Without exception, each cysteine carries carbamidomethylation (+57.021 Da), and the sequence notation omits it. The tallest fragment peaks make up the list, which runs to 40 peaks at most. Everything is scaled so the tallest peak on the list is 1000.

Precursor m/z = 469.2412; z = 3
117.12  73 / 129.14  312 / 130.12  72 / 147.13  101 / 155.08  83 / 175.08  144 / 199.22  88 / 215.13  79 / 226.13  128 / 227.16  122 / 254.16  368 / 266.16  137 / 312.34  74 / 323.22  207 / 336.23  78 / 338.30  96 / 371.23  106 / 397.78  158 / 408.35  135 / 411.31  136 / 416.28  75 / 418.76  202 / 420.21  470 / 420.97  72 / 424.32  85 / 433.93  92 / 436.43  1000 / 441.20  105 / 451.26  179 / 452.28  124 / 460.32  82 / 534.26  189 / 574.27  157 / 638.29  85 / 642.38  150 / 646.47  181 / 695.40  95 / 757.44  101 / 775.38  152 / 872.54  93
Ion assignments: 147.13 is y1; 646.47 is y5; 775.38 is y6; 872.54 is y7; 254.16 is b2; 534.26 is b4; 371.23 is y3-NH3; 757.44 is y6-H2O; 323.22 is b3-H3PO4; 226.13 is a2; 129.14 is a1 or y1-H2O
Rank 1: RPS(ph)LPEEEKLK - 0.99
Mods: phosphorylation on S3
Molecular formula: C58H101N16O22P
Protein's organism: Homo sapiens
Neutral mass: 1404.702 Da

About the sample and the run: Sample organism: Homo sapiens. The mass spectrometer was Orbitrap Fusion Lumos. The fragment scans are low resolution (about ±0.5 m/z).